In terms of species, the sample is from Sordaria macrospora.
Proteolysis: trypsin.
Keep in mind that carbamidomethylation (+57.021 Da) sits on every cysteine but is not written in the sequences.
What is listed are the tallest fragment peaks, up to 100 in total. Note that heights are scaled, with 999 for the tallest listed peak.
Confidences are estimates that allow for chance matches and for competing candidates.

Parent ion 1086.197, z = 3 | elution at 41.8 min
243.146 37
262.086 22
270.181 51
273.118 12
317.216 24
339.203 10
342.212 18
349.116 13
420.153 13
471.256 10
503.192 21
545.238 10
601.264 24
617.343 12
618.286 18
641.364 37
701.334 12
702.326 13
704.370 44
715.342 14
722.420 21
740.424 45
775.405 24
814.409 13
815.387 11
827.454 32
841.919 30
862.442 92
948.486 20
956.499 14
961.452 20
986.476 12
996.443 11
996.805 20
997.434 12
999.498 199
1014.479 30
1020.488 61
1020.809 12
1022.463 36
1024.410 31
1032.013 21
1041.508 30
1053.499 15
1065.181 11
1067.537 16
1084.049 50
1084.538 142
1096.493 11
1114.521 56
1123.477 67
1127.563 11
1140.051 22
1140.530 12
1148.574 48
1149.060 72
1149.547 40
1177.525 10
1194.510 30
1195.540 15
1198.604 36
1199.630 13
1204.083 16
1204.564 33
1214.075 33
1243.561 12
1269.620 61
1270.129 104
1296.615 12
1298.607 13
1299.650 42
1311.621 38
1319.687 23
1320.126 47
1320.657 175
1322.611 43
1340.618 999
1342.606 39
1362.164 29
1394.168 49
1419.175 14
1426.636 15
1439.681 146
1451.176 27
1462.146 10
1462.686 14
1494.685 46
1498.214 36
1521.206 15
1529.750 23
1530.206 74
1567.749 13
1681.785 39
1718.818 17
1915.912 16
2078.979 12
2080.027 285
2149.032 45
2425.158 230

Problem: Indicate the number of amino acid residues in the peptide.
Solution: It contains 31 residues.

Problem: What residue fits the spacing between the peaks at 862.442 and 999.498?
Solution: They sit 137.056 apart, and that matches histidine (H) (residue mass 137.059).

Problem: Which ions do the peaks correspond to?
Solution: 317.216 (y3) | 617.343 (y6) | 704.370 (y7) | 775.405 (y8) | 862.442 (y9) | 999.498 (y10) | 1114.521 (y11) | 1243.561 (y12) | 1340.618 (y13) | 1439.681 (y14) | 948.486 (y18^2+) | 2080.027 (y20) | 1084.049 (y21^2+) | 1148.574 (y22^2+) | 2425.158 (y23) | 1269.620 (y24^2+) | 1320.126 (y25^2+) | 1529.750 (y29^2+) | 270.181 (b3) | 471.256 (b5) | 618.286 (b6) | 961.452 (b9) | 1177.525 (b11) | 1462.686 (b14) | 1322.611 (y13-H2O) | 1032.013 (y20-NH3^2+) | 2149.032 (y21-H2O) | 1140.051 (y22-NH3^2+) | 1204.083 (y23-H2O^2+) | 1204.564 (y23-NH3^2+) | 1521.206 (y29-NH3^2+) | 339.203 (b4-H2O) | 601.264 (b6-NH3) | 701.334 (b7-H2O) | 702.326 (b7-NH3) | 814.409 (b8-H2O) | 815.387 (b8-NH3) | 1311.621 (b25-H2O^2+) | 1462.146 (b28-NH3^2+) | 1149.547 (a11) | 243.146 (int NK) | 262.086 (int NM[Oxidation]) | 273.118 (int ASN) | 342.212 (int NKV) | 349.116 (int SNM[Oxidation]) | 420.153 (int ASNM[Oxidation]) | 641.364 (int PSTINK) | 1270.129 (y24^2+ 13C)

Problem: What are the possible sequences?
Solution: VVASNM[Oxidation]TLEESPSTINKVPEDHSASGGWVAK (0.99)

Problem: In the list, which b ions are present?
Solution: b3, b5, b6, b9, b11 and b14.